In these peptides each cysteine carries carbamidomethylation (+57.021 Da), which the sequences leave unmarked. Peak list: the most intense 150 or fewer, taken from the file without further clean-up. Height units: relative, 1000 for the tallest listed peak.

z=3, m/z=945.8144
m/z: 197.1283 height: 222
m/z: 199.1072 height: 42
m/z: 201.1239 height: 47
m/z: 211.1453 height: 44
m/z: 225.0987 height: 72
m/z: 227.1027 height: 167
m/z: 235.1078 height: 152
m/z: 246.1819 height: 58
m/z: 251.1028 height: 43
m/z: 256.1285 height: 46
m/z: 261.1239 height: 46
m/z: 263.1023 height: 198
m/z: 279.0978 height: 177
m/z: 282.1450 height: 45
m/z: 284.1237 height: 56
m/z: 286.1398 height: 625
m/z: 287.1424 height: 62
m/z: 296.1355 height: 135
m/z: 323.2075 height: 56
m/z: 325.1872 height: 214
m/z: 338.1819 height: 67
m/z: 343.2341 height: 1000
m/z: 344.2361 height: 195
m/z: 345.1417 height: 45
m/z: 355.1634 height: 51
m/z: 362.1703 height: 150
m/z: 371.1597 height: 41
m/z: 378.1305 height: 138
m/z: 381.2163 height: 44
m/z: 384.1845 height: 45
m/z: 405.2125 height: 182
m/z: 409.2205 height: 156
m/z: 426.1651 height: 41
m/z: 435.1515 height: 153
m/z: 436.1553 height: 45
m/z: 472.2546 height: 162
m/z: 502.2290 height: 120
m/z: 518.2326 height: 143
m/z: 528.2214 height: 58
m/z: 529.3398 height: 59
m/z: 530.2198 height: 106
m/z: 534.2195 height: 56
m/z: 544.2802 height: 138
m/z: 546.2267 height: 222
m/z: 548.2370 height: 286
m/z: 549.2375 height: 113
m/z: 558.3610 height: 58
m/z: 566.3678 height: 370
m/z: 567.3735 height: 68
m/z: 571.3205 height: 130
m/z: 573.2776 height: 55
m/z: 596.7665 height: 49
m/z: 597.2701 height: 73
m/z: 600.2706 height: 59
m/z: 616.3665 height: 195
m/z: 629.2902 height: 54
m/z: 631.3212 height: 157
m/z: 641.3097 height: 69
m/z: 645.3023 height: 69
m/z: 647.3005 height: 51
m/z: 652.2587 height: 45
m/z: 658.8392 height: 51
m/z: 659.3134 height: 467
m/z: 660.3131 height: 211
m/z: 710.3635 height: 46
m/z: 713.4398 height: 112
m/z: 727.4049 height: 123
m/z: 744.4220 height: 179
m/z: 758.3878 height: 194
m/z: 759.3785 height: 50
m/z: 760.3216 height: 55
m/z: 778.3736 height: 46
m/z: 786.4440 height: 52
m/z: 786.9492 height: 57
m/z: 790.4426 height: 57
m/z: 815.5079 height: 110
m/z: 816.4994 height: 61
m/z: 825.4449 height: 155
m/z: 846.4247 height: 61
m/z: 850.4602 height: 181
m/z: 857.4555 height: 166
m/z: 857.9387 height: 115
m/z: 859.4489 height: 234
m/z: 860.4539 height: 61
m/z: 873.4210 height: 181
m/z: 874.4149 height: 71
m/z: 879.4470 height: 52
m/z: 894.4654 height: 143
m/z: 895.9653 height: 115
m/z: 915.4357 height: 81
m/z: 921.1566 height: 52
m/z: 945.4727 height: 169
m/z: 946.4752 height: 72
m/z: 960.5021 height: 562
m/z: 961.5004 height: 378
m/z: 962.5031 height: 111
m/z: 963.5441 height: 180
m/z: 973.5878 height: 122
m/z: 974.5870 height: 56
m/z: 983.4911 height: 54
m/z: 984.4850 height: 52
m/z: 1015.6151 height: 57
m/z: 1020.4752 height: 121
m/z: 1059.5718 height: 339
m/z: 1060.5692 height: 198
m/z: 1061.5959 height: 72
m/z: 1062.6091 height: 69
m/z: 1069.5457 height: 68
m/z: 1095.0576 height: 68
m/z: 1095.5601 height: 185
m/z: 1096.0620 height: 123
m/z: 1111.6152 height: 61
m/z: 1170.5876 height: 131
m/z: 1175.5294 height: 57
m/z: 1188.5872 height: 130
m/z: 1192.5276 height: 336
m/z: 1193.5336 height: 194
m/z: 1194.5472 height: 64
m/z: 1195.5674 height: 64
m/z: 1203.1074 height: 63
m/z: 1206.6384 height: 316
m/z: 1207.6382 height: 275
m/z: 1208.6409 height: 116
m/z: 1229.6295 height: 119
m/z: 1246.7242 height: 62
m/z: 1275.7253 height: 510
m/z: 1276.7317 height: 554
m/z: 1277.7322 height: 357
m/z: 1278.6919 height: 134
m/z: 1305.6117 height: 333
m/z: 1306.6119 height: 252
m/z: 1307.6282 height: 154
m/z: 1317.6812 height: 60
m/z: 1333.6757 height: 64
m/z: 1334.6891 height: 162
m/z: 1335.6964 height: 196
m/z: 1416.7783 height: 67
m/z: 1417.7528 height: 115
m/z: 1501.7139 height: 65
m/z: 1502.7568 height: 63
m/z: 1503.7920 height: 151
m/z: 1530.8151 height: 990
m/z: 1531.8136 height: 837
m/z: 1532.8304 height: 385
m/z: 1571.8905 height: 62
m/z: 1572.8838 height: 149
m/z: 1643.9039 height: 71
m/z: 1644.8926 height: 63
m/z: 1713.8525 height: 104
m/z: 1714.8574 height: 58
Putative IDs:
1. LGDFDVSYASHIPVQFVTDQSSVPVK: very strong
Modified residues: none | Molecular formula: C129H195N31O41 | Calculated monoisotopic mass: 2834.4127 Da | Bond coverage: 15 of 25 | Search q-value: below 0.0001 | Source protein: DBF4-type zinc finger-containing protein 2 (ZDBF2, Q9HCK1) | Precursor neutral mass: 2834.421 Da | Residues the ladder does not order: L1-D3, F4-D5, S7-H11, P13-V14, S22-V23, V25-K26
Interpreted peaks: 246.18 = y2 +VK | 343.23 = y3 +P | 529.34 = y5 +SV | 616.37 = y6 +S | 744.42 = y7 +Q | 859.45 = y8 +D | 960.50 = y9 +T | 1059.57 = y10 +V | 1206.64 = y11 +F | 1334.69 = y12 +Q | 1530.82 = y14 +PV | 1643.90 = y15 +I | 1095.06 = y20++ | 286.14 = b3 +LGD | 548.24 = b5 +FD | 647.30 = b6 +V | 1192.53 = b11 | 596.77 = b11++ | 1305.61 = b12 +I | 1501.71 = b14 +PV | 727.40 = y7-NH3 | 1317.68 = y12-NH3 | 658.84 = y12-H2O++ | 530.22 = b5-H2O | 629.29 = b6-H2O | 296.14 = internal ASH | 325.19 = internal PVQ | 338.18 = internal SHI | 345.14 = internal TDQ | 362.17 = internal FDV | 378.13 = internal DFD | 409.22 = internal ASHI | 435.15 = internal GDFD | 472.25 = internal PVQF | 571.32 = internal PVQFV | 287.14 = b3 isotope | 344.24 = y3 isotope | 436.16 = internal GDFD isotope | 549.24 = b5 isotope | 860.45 = y8 isotope | 961.50 = y9 isotope | 962.50 = y9 2nd isotope | 1060.57 = y10 isotope | 1193.53 = b11 isotope | 1194.55 = b11 2nd isotope | 1207.64 = y11 isotope | 1208.64 = y11 2nd isotope | 1306.61 = b12 isotope | 1335.70 = y12 isotope | 1531.81 = y14 isotope

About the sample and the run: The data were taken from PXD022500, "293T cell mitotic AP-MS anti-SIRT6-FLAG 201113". Organism: Homo sapiens. Peptides were produced with trypsin as the protease. Acquisition details: instrument Q Exactive HF, fragmentation HCD.